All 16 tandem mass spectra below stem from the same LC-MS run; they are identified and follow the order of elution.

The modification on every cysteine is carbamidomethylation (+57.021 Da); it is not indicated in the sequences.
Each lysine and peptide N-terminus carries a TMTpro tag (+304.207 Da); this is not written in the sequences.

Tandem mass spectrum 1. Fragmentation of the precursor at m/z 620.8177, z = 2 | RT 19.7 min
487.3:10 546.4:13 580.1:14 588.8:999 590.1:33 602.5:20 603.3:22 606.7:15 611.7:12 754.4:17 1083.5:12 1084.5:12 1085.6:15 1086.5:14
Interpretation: QM(+15.99)SSPQSR
Match confidence: 90%
Also possible: -
Modified residues: oxidation on M2
Chemical formula: C43[13C]7H86N14[15N]2O18S
Fragment annotation:
b4	754.4

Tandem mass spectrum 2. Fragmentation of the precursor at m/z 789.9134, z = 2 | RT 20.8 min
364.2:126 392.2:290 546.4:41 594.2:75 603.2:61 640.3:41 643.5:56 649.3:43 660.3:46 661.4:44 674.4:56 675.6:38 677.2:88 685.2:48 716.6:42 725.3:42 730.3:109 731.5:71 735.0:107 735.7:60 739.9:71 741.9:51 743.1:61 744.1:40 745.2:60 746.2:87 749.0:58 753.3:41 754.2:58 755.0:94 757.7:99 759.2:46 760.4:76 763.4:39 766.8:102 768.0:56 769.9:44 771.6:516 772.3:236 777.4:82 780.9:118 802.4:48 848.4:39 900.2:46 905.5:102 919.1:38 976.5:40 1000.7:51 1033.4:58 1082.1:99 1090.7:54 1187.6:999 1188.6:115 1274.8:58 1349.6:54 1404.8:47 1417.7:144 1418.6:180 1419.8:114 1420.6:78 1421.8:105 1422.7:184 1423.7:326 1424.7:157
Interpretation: SPGGAGAGATGGSTAR
Match confidence: 99%
Also possible: -
Modified residues: only the fixed ones
Chemical formula: C57[13C]7H108N20[15N]2O24
Fragment annotation:
a1	364.2
b1	392.2
b3	546.4
b4	603.2
y7	649.3
b5	674.4
y9-NH3	760.4
y9	777.4
prec-H2O 2+	780.9
b7	802.4
y10	848.4
y11	905.5
y12	976.5
y13	1033.4
y14	1090.7
y15	1187.6
y15 13C	1188.6
b15	1404.8

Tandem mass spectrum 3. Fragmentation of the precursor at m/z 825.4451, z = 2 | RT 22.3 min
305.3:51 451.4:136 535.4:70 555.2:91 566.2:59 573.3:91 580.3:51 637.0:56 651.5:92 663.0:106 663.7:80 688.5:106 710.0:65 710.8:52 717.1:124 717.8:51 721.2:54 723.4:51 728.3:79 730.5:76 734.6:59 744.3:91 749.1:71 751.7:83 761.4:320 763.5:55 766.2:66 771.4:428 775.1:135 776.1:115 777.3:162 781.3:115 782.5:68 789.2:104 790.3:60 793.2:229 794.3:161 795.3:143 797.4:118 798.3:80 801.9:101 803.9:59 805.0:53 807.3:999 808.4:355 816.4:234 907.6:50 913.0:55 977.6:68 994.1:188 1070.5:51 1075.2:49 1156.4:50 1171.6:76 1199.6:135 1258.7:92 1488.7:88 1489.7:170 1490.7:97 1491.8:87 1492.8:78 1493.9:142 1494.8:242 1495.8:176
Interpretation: SSSSTTTNEK
Match confidence: 90%
Also possible: -
Modified residues: only the fixed ones
Chemical formula: C55[13C]14H118N14[15N]4O27
Fragment annotation:
y1 or a2	451.4
b3	566.2
y2	580.3
y4-H2O	777.3
prec-H2O 2+	816.4
b8	1070.5
b9	1199.6
y9	1258.7

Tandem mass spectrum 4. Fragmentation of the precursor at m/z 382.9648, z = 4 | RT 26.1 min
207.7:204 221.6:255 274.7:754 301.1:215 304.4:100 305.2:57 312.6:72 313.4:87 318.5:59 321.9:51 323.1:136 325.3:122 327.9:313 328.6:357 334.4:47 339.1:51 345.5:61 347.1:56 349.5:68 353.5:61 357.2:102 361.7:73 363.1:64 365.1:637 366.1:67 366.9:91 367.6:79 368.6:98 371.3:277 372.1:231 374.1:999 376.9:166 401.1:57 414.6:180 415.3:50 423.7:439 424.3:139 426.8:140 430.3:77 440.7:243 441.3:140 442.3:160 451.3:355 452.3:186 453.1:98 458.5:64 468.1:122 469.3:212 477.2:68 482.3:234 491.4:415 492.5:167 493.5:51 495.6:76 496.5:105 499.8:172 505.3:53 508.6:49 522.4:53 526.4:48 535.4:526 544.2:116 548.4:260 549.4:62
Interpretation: HADDHTPK
Match confidence: 99%
Also possible: -
Modified residues: only the fixed ones
Chemical formula: C54[13C]14H107N15[15N]4O20
Fragment annotation:
y2 2+	274.7
b6 3+	327.9
b5 2+	440.7
b1	442.3
y1 or y5 2+	451.3
b6 2+	491.4
y2	548.4
y2 13C	549.4

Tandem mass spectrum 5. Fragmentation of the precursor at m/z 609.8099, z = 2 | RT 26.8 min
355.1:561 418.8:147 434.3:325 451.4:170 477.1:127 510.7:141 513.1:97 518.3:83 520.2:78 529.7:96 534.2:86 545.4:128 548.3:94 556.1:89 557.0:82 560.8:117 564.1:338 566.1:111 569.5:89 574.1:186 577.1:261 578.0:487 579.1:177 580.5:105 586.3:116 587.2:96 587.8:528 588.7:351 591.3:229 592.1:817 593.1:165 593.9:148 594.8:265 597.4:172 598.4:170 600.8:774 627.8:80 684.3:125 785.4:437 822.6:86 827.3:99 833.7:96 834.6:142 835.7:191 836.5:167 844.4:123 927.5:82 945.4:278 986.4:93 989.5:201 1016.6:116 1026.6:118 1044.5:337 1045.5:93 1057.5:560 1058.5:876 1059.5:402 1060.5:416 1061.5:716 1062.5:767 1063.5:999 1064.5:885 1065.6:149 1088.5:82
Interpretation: EYSCTVR
Match confidence: 90%
Also possible: -
Modified residues: only the fixed ones
Chemical formula: C45[13C]7H84N12[15N]2O17S
Fragment annotation:
b1	434.3
y4-NH3	518.3
a2	569.5
b2	597.4
prec-H2O 2+	600.8
b3	684.3
y6	785.4
b4	844.4
b5-H2O	927.5
b5	945.4
b6	1044.5
b6 13C	1045.5

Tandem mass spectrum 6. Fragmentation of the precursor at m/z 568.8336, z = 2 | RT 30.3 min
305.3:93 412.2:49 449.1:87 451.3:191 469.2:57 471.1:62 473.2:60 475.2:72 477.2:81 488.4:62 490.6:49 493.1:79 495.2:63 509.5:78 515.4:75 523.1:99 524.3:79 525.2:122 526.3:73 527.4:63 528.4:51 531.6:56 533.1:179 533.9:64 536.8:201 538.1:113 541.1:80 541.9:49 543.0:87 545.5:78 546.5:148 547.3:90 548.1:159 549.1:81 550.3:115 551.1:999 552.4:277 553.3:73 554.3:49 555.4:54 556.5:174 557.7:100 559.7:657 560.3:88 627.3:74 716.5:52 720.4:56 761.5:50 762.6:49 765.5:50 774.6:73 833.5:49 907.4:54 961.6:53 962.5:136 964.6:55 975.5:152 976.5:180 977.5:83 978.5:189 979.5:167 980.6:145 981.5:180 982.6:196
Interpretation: ATATALER
Match confidence: 90%
Also possible: -
Modified residues: only the fixed ones
Chemical formula: C42[13C]7H86N12[15N]2O16
Fragment annotation:
a2	449.1
b2	477.2
y4	488.4
b3	548.1
prec-H2O 2+	559.7
b5	720.4
y7	761.5
b6	833.5
b7	962.5

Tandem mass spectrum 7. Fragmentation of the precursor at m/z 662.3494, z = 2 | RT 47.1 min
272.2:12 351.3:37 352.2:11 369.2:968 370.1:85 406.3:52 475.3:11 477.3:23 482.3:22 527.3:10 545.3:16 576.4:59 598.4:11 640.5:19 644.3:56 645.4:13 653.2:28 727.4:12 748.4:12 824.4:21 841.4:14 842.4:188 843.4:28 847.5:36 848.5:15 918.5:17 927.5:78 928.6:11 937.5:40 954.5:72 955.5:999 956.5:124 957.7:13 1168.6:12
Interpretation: TETTMSPPR
Match confidence: 85%
Also possible: -
Modified residues: only the fixed ones
Chemical formula: C49[13C]7H95N13[15N]2O19S
Fragment annotation:
y2	272.2
y3-H2O	351.3
y3	369.2
y3 13C	370.1
b1	406.3
prec-H2O 2+	653.2
a6	927.5
b6-H2O	937.5
b6	955.5
b6 13C	956.5

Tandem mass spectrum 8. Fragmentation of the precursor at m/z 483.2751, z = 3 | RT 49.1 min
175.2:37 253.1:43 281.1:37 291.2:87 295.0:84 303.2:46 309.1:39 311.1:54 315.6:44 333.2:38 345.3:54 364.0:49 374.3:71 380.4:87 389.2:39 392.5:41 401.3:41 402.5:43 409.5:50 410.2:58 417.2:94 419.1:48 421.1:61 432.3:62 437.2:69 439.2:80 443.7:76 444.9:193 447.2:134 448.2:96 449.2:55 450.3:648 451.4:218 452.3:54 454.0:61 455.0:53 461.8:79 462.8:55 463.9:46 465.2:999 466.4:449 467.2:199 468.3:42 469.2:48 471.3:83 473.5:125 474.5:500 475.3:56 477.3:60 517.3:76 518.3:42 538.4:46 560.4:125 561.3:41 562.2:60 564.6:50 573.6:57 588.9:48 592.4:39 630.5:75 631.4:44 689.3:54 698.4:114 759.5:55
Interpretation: VLLEEGEAQR
Match confidence: 90%
Also possible: -
Modified residues: only the fixed ones
Chemical formula: C56[13C]7H107N15[15N]2O21
Fragment annotation:
y1	175.2
y2	303.2
y3	374.3
b4 2+	380.4
b5 2+	444.9
b6 2+	473.5
b2	517.3
y5	560.4
y5 13C	561.3
b3	630.5
y6	689.3
b4	759.5

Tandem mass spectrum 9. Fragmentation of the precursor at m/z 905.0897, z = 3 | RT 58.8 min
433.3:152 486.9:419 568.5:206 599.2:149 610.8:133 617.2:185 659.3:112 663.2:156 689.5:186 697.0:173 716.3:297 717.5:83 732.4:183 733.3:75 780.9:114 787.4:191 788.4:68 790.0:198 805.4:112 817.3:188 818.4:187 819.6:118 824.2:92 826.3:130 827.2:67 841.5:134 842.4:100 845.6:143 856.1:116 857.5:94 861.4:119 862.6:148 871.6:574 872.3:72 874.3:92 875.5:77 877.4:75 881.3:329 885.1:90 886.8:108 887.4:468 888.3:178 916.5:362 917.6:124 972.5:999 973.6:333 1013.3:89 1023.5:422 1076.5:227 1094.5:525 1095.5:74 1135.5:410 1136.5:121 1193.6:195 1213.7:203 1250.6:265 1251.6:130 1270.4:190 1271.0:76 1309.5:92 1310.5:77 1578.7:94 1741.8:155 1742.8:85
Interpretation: GAPEGTVCGSDGADYPGECQLLR
Match confidence: 99%
Also possible: -
Modified residues: only the fixed ones
Chemical formula: C106[13C]7H178N30[15N]2O41S2
Fragment annotation:
b2	433.3
y8 2+	486.9
y9 2+	568.5
b10 2+	610.8
b4 or b11-H2O 2+	659.3
y5	689.5
b12 2+	697.0
b5	716.3
b13 2+	732.4
b14-H2O 2+	780.9
b14 2+	790.0
b6	817.3
y6	818.4
y15 2+	819.6
y7-H2O	857.5
b15-H2O 2+	862.6
b15 2+	871.6
y7	875.5
b7	916.5
b7 13C	917.6
y8	972.5
y8 13C	973.6
b18 2+	1013.3
b8	1076.5
y9	1135.5
y9 13C	1136.5
b21 2+	1213.7
y10	1250.6
y10 13C	1251.6
b22 2+	1270.4
b14	1578.7
b15	1741.8
b15 13C	1742.8

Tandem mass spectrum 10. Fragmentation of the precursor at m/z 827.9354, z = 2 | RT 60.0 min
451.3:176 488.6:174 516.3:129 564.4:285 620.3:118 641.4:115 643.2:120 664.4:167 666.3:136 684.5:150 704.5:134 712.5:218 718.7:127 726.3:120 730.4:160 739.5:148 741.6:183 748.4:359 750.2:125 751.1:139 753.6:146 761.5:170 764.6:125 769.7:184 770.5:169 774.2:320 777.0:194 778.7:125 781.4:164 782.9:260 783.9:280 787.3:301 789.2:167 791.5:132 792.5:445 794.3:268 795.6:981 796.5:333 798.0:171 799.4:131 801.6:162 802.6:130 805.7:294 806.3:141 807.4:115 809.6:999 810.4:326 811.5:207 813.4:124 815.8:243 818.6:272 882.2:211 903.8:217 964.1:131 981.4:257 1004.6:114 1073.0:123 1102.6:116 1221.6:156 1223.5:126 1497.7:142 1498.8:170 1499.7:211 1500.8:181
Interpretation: ETEFAVLEEQR
Match confidence: 90%
Also possible: -
Modified residues: only the fixed ones
Chemical formula: C66[13C]7H116N16[15N]2O25
Fragment annotation:
b3	664.4
b6	981.4
y10	1221.6
b8	1223.5

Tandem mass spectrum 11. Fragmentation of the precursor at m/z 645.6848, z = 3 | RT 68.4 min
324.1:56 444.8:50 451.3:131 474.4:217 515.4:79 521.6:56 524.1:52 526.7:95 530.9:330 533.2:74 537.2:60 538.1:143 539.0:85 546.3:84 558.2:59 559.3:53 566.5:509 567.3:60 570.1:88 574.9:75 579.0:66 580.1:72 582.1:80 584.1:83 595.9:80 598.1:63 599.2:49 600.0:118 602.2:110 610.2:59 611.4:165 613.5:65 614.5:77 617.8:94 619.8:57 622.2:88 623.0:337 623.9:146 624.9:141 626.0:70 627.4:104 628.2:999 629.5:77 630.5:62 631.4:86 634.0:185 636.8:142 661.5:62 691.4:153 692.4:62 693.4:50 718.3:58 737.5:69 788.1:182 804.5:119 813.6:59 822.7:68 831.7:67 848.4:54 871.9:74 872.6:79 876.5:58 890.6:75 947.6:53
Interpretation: EDAVEVLAIDNTSVR
Match confidence: 90%
Also possible: -
Modified residues: only the fixed ones
Chemical formula: C76[13C]7H140N20[15N]2O30
Fragment annotation:
b7 2+	530.9
b8 2+	566.5
y11-H2O 2+	600.0
b9 2+	623.0
y6	691.4
y6 13C	692.4
b12 2+	788.1
y7	804.5
b5	848.4
b6	947.6

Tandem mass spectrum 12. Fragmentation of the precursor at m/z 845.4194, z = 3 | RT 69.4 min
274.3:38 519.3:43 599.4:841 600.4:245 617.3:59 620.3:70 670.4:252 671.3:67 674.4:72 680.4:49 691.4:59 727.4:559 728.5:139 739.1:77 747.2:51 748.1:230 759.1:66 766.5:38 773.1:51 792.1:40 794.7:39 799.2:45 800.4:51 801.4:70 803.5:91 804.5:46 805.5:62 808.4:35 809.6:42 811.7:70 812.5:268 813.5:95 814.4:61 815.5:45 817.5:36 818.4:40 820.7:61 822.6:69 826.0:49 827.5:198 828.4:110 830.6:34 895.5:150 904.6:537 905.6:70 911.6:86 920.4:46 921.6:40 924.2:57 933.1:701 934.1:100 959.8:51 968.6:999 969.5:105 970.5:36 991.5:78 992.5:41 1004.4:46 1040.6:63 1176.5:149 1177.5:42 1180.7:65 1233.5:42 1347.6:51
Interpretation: EGEAGGDAGQGGGFEALGAPLDVR
Match confidence: 99%
Also possible: -
Modified residues: only the fixed ones
Chemical formula: C101[13C]7H169N29[15N]2O39
Fragment annotation:
y2	274.3
y5	599.4
y5 13C	600.4
b3	620.3
y6	670.4
y6 13C	671.3
b4	691.4
y7	727.4
y7 13C	728.5
b14 2+	748.1
b15-H2O 2+	803.5
b6	805.5
b15 2+	812.5
y8-H2O	822.6
b17-H2O 2+	895.5
b17 2+	904.6
y9	911.6
b7	920.4
b18 2+	933.1
b19 2+	968.6
b8	991.5
b8 13C	992.5
y10	1040.6
b10	1176.5
b10 13C	1177.5
b23 2+	1180.7
b11	1233.5
b13	1347.6

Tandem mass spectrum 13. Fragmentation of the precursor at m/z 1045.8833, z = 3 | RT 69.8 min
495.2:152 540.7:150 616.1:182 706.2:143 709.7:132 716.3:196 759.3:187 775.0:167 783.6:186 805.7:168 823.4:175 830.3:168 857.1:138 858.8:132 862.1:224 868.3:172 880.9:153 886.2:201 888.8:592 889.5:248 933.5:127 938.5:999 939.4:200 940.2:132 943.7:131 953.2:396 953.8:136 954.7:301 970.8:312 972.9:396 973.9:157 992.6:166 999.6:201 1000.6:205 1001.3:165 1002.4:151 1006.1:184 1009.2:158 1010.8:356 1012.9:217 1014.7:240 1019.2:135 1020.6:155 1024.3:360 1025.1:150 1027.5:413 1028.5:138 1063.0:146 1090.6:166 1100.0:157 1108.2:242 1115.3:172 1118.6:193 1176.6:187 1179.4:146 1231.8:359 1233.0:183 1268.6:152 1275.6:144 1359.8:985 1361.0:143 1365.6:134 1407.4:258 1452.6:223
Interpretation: TQDGVALEIQPLNSQEGIDNEEK
Match confidence: 99%
Also possible: -
Modified residues: only the fixed ones
Chemical formula: C121[13C]14H221N31[15N]4O49
Fragment annotation:
b4	706.2
y4	823.4
b14 2+	886.2
y13 2+	888.8
y5	938.5
y5 13C	939.4
y14 2+	953.2
b16 2+	1014.7
b18 2+	1100.0
b8	1118.6
b9	1231.8
b9 13C	1233.0
b10	1359.8
b10 13C	1361.0
y9	1365.6
y10	1452.6

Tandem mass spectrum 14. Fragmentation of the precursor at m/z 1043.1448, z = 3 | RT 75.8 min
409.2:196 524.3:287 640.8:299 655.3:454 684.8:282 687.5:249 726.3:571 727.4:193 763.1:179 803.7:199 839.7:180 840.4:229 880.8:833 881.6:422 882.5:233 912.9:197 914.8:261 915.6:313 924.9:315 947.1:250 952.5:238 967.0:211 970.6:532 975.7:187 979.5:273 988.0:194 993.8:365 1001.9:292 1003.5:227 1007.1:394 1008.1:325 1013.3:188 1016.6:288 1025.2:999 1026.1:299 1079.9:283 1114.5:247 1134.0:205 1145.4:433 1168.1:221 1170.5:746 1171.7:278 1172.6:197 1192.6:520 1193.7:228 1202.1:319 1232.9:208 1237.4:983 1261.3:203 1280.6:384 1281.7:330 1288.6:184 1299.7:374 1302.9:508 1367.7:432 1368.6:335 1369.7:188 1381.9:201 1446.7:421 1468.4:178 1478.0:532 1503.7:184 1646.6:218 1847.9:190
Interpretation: SEQSSM(+15.99)SIEFGQESPEQSLAMDFSR
Match confidence: 99%
Also possible: -
Modified residues: oxidation on M6
Chemical formula: C124[13C]7H204N32[15N]2O50S2
Fragment annotation:
y3	409.2
y4	524.3
y11 2+	640.8
y5	655.3
y12 2+	684.8
y6	726.3
y6 13C	727.4
y7	839.7
b13 2+	880.8
y16 2+	914.8
b14 2+	924.9
b6-H2O	952.5
b6	970.6
y17 2+	979.5
y19 2+	1079.9
b18 2+	1145.4
b8	1170.5
b8 13C	1171.7
b19-H2O 2+	1192.6
b20 2+	1237.4
y11	1280.6
y11 13C	1281.7
b9	1299.7
b21 2+	1302.9
y12	1367.7
b10	1446.7
b24-H2O 2+	1468.4
b11	1503.7
b14	1847.9

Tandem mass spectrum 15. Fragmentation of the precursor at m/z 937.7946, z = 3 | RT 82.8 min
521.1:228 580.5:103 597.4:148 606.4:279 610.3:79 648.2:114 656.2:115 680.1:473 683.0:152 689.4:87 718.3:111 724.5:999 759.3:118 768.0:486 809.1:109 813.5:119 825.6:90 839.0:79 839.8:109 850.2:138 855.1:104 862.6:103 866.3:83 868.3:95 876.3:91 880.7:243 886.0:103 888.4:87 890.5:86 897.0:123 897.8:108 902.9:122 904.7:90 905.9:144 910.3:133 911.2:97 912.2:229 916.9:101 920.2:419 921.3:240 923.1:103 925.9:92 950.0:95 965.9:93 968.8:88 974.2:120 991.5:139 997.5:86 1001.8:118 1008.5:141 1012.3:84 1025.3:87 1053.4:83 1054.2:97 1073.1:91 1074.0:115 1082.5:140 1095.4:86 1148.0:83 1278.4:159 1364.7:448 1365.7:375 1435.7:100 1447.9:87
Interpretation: DHLLEESTFAPYIDDLSEEQR
Match confidence: 90%
Also possible: -
Modified residues: only the fixed ones
Chemical formula: C117[13C]7H188N28[15N]2O44
Fragment annotation:
y5	648.2
y11 2+	683.0
y12 2+	718.3
b10 2+	724.5
y7	876.3
y15 2+	886.0
b14 2+	968.8
y8	991.5
b16 2+	1082.5
y11	1364.7
y11 13C	1365.7
y12	1435.7
b10	1447.9

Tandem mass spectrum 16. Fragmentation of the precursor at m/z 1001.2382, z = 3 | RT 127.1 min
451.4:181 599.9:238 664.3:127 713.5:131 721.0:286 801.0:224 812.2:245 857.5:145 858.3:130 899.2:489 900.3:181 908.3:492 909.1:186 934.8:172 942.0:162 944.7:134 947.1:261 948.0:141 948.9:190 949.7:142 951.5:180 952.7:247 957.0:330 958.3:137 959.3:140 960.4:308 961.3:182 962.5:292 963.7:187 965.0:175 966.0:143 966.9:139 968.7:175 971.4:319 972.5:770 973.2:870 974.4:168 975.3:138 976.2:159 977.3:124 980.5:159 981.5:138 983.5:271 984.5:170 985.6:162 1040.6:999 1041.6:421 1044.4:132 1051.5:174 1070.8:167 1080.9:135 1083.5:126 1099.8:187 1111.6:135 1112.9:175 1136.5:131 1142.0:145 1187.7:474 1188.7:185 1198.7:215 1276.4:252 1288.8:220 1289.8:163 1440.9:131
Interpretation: AILAGGLAGGIEICITFPTEYVK
Match confidence: 99%
Also possible: -
Modified residues: only the fixed ones
Chemical formula: C126[13C]14H227N27[15N]4O38S
Fragment annotation:
y1	451.4
b11 2+	599.9
b12 2+	664.3
y3	713.5
b13 2+	721.0
b14 2+	801.0
b15 2+	857.5
b16-H2O 2+	899.2
b16 2+	908.3
y13 2+	959.3
b8	971.4
b17-H2O 2+	972.5
y6	1040.6
y6 13C	1041.6
y16 2+	1051.5
b19 2+	1080.9
y7	1187.7
y7 13C	1188.7
b11	1198.7
b22 2+	1276.4
y8	1288.8
y8 13C	1289.8
b13	1440.9

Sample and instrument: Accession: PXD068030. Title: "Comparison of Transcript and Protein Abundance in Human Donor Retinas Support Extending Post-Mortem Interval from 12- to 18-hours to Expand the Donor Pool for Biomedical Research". The biological material was derived from Homo sapiens. The study tested whether extending the post-mortem interval from 12 to 18 hours changes transcript and protein abundance in human donor retinas. Paired eyes from 7 donors were used: the right eye retina was preserved at 12 hours and the left eye at 18 hours. Proteins were measured by TMTpro 16-plex quantitative proteomics, with all samples in one multiplex split into high-pH fractions. Sample conditions: material: retina (macular punch inferior to fovea); mixed in multiplex: post-mortem interval 12 h and 18 h, 7 donors; fraction: high pH fraction 17% acetonitrile. Peptides were produced with trypsin as the protease. Note that the data were acquired on Orbitrap Eclipse with CID fragmentation. Fragment tolerance: 0.5 m/z.